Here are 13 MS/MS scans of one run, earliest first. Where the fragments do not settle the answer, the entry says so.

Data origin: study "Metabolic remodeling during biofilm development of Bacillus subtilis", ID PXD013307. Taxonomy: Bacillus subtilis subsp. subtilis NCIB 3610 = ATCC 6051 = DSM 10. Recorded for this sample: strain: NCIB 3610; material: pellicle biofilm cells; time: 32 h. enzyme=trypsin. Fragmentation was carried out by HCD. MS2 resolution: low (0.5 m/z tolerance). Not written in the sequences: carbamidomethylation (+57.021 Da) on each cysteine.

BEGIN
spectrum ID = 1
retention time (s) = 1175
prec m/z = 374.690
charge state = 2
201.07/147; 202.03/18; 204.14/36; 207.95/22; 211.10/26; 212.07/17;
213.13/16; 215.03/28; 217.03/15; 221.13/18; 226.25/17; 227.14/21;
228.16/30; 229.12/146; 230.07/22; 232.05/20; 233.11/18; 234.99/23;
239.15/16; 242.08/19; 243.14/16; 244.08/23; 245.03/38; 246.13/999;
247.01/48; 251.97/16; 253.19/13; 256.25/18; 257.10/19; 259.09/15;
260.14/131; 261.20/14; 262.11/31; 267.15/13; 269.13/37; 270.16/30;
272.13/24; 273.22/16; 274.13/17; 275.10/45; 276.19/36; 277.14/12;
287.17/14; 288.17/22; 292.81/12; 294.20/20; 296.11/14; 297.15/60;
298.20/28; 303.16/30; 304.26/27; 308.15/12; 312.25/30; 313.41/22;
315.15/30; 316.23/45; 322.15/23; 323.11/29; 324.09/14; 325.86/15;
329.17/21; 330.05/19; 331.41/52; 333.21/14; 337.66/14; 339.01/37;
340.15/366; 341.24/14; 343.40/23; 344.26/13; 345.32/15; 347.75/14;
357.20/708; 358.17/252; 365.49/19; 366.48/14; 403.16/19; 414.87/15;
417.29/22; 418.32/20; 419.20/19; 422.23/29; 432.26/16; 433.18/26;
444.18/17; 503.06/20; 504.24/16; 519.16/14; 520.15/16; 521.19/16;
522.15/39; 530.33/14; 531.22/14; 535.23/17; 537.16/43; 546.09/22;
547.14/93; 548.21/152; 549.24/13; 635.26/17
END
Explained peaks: -
Candidate: no reliable match

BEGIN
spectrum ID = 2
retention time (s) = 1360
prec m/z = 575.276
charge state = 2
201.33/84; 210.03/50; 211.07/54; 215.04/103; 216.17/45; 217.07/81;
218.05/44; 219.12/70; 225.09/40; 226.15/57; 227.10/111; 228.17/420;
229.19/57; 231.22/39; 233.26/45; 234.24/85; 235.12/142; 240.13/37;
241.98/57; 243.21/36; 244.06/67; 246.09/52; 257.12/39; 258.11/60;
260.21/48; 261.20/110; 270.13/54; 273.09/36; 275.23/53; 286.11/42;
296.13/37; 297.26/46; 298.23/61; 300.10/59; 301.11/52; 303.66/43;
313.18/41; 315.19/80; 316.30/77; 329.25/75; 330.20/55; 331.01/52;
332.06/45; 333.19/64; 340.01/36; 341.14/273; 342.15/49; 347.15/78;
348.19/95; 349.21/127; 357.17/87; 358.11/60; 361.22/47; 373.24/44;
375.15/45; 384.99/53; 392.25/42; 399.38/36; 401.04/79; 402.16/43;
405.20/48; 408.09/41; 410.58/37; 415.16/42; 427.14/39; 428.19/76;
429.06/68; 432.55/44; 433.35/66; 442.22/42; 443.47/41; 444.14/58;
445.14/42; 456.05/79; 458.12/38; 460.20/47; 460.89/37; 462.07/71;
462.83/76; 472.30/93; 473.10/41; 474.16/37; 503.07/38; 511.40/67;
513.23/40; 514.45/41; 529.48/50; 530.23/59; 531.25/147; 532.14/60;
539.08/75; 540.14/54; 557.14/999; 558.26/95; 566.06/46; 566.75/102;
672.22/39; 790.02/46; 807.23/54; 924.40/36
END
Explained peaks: -
Candidate: not identified

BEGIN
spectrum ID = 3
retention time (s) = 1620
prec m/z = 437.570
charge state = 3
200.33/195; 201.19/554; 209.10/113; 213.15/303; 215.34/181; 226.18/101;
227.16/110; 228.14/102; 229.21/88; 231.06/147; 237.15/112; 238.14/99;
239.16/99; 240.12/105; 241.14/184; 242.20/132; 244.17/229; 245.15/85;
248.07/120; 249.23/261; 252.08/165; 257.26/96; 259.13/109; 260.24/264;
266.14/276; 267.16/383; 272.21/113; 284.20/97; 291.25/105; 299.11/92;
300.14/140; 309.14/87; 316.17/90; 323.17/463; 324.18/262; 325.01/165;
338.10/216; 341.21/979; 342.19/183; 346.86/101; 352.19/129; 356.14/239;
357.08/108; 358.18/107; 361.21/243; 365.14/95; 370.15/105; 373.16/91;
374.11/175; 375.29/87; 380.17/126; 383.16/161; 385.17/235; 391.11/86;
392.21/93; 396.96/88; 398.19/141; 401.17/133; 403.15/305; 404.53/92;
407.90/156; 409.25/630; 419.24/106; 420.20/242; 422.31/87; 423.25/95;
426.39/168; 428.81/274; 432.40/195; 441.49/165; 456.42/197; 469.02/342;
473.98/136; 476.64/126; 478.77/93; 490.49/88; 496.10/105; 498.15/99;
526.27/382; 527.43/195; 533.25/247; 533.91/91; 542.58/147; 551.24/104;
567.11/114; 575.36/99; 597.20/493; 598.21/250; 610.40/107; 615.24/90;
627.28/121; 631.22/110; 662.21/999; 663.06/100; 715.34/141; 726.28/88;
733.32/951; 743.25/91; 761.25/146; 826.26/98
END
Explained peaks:
* 244.17 = y2 +PK
* 341.21 = y3 +P
* 526.27 = y5 +GK
* 597.20 = y6 +A
* 299.11 = y6²⁺
* 323.17 = y3-H2O
* 598.21 = y6 isotope
Candidate: NIEEDLAGKPPK (confidence 90%)

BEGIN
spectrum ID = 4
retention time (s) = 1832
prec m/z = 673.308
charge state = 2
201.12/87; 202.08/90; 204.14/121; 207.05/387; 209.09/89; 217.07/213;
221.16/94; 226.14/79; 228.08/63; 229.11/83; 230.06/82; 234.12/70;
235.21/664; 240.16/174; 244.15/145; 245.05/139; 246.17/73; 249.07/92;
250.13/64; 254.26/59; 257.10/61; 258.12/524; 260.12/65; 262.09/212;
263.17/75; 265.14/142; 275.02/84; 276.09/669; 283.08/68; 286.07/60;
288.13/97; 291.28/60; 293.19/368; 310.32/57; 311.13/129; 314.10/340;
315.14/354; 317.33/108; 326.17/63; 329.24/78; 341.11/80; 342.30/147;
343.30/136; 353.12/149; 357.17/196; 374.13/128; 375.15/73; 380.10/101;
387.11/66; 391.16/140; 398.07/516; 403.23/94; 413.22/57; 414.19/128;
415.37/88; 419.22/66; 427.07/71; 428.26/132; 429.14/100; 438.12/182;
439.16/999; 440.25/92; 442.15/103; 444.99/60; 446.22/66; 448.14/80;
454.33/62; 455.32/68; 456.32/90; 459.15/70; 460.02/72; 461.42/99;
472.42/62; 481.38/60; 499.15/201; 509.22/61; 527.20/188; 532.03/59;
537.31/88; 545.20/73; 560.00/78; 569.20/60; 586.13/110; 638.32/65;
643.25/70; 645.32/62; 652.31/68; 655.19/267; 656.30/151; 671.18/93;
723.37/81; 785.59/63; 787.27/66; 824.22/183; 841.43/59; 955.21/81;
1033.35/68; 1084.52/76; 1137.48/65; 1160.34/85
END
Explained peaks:
* 275.02 = y2 +QK
* 438.12 = y3 +Y
* 537.31 = y4 +V
* 652.31 = y5 +D
* 723.37 = y6 +A
* 824.22 = y7 +T
* 955.21 = y8 +M
* 1084.52 = y9 +E
* 262.09 = b2 +FN
* 391.16 = b3 +E
* 257.10 = y2-H2O
* 258.12 = y2-NH3
* 244.15 = b2-H2O
* 374.13 = b3-NH3
* 234.12 = a2
Candidate: FNEMTADVYQK (confidence 90%)

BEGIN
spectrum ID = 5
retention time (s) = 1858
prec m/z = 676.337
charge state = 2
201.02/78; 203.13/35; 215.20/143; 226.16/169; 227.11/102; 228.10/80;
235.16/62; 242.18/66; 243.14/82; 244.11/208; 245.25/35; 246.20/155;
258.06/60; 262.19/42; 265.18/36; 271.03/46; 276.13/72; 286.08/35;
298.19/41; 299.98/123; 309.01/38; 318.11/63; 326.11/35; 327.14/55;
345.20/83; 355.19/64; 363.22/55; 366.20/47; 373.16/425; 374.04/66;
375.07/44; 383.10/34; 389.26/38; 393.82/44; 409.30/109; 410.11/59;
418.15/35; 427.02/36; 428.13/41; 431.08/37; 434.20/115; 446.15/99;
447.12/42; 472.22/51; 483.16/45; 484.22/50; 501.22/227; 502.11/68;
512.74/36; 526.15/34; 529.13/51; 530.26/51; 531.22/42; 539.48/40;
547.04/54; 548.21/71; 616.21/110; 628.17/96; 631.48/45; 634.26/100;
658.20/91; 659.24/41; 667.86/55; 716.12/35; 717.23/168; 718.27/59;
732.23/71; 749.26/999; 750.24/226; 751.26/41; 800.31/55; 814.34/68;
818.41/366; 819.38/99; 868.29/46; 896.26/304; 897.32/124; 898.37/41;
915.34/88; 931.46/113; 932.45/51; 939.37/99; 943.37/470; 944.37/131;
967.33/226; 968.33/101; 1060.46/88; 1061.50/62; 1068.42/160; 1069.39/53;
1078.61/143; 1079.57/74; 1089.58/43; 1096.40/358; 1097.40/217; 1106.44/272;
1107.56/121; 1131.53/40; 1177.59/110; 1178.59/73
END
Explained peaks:
* 246.20 = y2 +VK
* 409.30 = y3 +Y
* 628.17 = b5
* 814.34 = b6 +W
* 943.37 = b7 +E
* 1106.44 = b8 +Y
* 1089.58 = b8-NH3
* 944.37 = b7 isotope
* 1107.56 = b8 isotope
Candidate: NIERDWEYVK (confidence 40%)

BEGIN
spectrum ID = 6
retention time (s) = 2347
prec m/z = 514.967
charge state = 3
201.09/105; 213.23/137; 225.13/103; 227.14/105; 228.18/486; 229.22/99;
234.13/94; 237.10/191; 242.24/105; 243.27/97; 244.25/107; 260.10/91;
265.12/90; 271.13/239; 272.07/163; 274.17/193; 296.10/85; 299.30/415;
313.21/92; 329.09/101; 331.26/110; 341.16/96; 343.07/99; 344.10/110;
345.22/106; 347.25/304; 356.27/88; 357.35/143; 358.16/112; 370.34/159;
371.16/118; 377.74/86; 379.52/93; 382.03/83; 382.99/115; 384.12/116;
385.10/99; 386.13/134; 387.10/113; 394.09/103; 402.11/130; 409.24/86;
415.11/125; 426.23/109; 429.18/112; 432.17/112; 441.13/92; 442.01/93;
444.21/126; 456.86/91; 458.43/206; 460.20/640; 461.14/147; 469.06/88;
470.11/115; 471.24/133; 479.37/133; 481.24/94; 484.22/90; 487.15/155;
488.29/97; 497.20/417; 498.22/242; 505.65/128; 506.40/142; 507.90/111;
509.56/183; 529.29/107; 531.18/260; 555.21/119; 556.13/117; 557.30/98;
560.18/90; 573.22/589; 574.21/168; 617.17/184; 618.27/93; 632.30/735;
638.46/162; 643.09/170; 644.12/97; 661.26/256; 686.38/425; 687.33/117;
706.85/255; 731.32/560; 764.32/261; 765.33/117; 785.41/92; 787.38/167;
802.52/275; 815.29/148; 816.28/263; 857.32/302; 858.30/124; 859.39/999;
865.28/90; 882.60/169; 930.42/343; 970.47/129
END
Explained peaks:
* 347.25 = y3 +TAR
* 460.20 = y4 +L
* 573.22 = y5 +L
* 686.38 = y6 +I
* 785.41 = y7 +V
* 882.60 = y8 +P
* 432.17 = b4
* 560.18 = b5 +Q
* 661.26 = b6 +T
* 331.26 = b6²⁺
* 857.32 = b8 +PV
* 429.18 = b8²⁺
* 970.47 = b9 +I
* 329.09 = y3-H2O
* 415.11 = b4-NH3
* 461.14 = y4 isotope
* 574.21 = y5 isotope
* 687.33 = y6 isotope
* 858.30 = b8 isotope
Candidate: KTDSQTPVILLTAR (confidence 95%)

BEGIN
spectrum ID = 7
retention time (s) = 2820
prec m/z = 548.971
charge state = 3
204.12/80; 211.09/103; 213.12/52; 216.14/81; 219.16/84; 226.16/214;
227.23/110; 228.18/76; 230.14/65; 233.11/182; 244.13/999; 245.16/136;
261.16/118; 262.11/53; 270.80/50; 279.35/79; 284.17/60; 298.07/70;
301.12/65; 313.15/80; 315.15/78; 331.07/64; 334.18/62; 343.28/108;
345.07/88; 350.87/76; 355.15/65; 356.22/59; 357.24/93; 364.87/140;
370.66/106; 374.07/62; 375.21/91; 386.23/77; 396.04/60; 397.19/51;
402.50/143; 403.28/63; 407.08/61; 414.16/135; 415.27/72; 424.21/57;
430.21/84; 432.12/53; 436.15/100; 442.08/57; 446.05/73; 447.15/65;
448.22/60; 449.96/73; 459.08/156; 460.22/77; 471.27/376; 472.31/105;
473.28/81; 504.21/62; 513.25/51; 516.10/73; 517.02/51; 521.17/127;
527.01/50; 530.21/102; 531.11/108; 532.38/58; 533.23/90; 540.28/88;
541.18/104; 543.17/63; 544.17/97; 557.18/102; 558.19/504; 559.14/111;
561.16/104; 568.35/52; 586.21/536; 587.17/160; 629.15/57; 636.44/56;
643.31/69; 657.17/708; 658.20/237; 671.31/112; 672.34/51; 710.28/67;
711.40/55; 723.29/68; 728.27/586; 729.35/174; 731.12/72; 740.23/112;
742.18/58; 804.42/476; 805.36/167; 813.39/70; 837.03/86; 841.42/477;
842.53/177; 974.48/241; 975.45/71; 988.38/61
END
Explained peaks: -
Candidate: not identified

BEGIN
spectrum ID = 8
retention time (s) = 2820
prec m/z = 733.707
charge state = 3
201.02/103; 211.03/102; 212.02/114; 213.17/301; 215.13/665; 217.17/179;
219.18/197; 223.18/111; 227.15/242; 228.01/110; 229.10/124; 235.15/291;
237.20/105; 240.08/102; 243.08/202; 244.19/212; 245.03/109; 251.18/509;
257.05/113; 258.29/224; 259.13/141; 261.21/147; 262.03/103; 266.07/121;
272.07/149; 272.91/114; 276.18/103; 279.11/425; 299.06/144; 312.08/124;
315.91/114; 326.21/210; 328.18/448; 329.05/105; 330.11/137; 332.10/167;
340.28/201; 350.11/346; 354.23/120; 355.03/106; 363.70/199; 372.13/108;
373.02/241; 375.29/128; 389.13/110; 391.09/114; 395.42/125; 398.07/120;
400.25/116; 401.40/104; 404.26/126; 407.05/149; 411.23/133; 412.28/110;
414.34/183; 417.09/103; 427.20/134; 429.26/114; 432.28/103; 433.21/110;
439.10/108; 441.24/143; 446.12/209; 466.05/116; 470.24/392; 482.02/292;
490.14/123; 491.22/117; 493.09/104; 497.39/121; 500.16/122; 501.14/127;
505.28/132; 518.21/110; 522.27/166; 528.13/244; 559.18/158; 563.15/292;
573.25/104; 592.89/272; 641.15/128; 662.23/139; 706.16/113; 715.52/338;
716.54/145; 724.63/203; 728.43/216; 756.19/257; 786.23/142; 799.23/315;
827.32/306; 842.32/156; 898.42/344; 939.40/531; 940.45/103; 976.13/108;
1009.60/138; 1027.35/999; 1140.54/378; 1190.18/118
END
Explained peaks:
* 414.34 = y4
* 728.43 = y7 +SLN
* 939.40 = y9 +PN
* 470.24 = y9²⁺
* 279.11 = b2 +DY
* 350.11 = b3 +A
* 1027.35 = b19²⁺
* 332.10 = b3-H2O
* 251.18 = a2
* 940.45 = y9 isotope
Candidate: DYAVQFASKYSPNSLNGPIK (confidence 95%)

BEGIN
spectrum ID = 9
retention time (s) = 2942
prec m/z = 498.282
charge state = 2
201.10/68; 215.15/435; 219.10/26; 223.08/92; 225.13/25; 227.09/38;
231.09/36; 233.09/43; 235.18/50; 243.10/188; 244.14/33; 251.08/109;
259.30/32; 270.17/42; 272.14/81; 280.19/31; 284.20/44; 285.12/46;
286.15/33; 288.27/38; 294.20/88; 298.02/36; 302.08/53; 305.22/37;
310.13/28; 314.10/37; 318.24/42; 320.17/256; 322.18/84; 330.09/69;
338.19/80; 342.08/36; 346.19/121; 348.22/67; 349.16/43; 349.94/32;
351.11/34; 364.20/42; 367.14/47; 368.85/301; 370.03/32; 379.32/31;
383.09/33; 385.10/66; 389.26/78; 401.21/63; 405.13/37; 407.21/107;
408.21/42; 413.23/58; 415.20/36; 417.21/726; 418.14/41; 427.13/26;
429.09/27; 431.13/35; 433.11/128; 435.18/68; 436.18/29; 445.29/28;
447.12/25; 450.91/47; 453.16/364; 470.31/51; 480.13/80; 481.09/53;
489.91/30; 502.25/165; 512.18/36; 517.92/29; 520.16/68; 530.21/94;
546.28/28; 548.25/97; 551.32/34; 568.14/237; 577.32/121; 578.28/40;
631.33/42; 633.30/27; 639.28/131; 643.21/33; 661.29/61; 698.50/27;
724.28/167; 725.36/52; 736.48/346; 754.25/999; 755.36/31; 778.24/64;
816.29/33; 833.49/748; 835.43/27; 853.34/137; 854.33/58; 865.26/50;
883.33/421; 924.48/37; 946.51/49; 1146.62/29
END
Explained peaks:
* 294.20 = y2 +FK
* 407.21 = y3 +L
* 577.32 = y5 +GI
* 724.28 = y6 +F
* 853.34 = y7 +E
* 924.48 = y8 +A
* 272.14 = b3 +AAE
* 502.25 = y4-H2O
* 835.43 = y7-H2O
* 401.21 = b4-H2O
* 578.28 = y5 isotope
* 725.36 = y6 isotope
* 854.33 = y7 isotope
Candidate: AAEFGILFK (confidence 90%)

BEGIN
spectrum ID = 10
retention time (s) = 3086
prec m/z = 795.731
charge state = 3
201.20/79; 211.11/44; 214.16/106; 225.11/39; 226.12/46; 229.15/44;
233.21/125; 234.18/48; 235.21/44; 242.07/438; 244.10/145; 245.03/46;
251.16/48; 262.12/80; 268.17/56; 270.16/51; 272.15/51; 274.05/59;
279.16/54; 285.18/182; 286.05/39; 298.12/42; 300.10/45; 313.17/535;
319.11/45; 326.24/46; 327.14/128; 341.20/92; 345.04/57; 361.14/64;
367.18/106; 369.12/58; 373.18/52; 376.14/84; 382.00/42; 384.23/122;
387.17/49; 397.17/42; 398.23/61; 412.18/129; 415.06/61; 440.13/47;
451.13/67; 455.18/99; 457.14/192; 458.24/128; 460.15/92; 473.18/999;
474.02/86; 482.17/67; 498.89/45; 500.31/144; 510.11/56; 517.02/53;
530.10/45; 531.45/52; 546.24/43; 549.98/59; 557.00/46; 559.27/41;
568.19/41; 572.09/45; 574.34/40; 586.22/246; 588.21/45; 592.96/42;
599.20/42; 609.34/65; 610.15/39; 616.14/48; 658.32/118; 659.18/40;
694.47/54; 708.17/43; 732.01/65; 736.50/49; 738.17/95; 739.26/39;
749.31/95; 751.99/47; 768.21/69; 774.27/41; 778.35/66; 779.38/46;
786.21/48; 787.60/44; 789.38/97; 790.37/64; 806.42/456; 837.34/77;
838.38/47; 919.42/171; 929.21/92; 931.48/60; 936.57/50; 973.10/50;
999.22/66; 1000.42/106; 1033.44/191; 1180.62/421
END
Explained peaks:
* 473.18 = y5
* 658.32 = y7 +GQ
* 789.38 = y8 +M
* 500.31 = y10²⁺ +PL
* 397.17 = b4
* 510.11 = b5 +L
* 609.34 = b6 +V
* 738.17 = b7 +E
* 837.34 = b8 +V
* 313.17 = y3-H2O
* 384.23 = y4-H2O
* 455.18 = y5-H2O
* 242.07 = y2-H2O or b3-H2O
* 474.02 = y5 isotope
* 659.18 = y7 isotope
* 739.26 = b7 isotope
* 838.38 = b8 isotope
Candidate: DSGHLVEVVGDYDPLMGQAAAIK (confidence 40%)

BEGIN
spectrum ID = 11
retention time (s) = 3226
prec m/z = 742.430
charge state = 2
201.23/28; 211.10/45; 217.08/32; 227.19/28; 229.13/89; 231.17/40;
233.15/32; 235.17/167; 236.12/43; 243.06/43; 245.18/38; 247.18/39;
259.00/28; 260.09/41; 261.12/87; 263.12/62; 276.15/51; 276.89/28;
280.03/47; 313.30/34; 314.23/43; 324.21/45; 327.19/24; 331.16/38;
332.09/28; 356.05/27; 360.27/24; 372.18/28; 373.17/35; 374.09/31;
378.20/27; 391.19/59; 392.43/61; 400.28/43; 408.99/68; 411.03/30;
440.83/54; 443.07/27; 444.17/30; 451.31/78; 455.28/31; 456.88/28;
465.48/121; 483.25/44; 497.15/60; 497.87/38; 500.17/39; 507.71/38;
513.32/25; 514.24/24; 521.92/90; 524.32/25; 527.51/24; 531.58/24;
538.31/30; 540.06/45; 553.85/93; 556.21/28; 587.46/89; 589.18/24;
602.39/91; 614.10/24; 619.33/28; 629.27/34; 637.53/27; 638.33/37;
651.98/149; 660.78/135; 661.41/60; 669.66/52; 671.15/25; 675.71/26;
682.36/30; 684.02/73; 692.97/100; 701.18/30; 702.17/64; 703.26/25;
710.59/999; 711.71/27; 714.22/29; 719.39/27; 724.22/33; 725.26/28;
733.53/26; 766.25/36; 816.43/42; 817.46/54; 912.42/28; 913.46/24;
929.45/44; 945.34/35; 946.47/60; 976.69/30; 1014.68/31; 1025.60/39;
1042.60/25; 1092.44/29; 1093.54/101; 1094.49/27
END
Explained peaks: -
Candidate: no reliable match

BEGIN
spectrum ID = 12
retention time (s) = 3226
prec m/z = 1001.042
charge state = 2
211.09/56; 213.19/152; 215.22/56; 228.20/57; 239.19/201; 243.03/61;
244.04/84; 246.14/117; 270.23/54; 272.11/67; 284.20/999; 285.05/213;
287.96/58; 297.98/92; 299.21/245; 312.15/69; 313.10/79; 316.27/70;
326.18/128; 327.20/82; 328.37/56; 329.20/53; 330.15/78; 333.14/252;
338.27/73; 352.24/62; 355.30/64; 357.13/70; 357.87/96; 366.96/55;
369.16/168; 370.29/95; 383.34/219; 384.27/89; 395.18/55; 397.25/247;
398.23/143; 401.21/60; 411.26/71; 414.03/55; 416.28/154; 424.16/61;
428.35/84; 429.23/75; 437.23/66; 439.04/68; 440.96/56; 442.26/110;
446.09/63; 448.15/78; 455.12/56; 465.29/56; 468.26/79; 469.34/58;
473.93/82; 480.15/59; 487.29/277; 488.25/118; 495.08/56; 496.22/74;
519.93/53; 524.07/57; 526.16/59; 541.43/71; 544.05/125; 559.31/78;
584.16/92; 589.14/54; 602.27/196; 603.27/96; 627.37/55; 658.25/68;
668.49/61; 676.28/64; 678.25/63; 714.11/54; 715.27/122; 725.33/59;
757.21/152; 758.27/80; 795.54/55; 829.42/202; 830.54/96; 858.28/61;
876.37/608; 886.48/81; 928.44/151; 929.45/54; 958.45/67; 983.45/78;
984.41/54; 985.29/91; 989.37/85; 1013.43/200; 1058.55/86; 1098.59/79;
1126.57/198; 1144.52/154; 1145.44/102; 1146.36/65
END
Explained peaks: -
Candidate: no peptide assigned

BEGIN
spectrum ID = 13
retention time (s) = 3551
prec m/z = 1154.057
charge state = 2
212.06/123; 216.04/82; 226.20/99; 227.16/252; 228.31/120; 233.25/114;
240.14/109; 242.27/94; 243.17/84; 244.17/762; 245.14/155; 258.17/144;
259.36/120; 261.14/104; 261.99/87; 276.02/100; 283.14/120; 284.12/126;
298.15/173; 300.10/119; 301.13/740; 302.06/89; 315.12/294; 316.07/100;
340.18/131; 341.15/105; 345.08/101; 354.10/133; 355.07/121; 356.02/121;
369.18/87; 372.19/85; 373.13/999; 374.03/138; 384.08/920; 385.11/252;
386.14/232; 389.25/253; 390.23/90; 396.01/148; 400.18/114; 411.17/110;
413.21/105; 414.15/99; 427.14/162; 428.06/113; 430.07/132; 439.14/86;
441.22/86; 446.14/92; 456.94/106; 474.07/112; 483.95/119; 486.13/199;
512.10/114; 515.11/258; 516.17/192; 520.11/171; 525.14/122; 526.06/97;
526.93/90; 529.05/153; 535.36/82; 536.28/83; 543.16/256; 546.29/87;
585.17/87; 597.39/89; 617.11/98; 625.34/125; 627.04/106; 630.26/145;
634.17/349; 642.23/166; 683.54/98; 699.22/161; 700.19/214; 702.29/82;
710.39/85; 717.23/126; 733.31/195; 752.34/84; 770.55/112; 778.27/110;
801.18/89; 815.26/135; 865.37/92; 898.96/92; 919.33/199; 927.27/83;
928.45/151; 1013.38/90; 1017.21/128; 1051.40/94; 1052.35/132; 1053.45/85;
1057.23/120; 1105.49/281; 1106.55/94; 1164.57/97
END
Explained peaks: -
Candidate: no peptide assigned